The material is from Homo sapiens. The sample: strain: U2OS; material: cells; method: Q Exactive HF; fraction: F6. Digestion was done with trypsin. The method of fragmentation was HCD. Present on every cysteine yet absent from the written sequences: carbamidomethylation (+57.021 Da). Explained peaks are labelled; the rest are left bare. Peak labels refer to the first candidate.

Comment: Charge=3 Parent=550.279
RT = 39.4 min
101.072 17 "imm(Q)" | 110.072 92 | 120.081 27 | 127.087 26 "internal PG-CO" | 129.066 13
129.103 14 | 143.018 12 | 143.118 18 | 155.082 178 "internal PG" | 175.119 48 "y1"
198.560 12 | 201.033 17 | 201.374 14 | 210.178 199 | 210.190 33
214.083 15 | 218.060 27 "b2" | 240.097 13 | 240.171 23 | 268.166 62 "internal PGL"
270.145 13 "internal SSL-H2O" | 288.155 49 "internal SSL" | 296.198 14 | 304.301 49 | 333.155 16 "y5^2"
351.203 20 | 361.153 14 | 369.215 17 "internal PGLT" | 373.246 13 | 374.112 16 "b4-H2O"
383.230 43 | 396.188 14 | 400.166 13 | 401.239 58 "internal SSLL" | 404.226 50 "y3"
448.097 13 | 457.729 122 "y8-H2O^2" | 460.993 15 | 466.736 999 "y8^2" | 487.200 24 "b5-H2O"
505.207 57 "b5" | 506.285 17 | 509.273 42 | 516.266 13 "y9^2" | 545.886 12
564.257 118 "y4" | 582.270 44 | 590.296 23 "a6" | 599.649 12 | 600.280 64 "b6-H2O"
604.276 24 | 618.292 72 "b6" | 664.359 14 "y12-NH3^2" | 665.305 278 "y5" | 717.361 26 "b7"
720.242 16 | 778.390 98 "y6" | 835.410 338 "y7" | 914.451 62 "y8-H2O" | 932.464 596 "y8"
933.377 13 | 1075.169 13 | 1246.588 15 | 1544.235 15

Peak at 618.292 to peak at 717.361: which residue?
Observed 99.069, residue mass 99.068, matched to valine (V).

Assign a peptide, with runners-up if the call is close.
1) GCSSLLVPGLTCTQR [high]

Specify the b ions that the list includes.
b2, b5, b6 and b7.

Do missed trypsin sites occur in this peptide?
It has none.

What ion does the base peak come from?
Peak m/z 466.736 -> y8^2: the last 8 residues (PGLTCTQR), charge 2+.

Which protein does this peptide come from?
Ribonuclease P protein subunit p21 (RPP21, Q9H633), residues 64 to 78.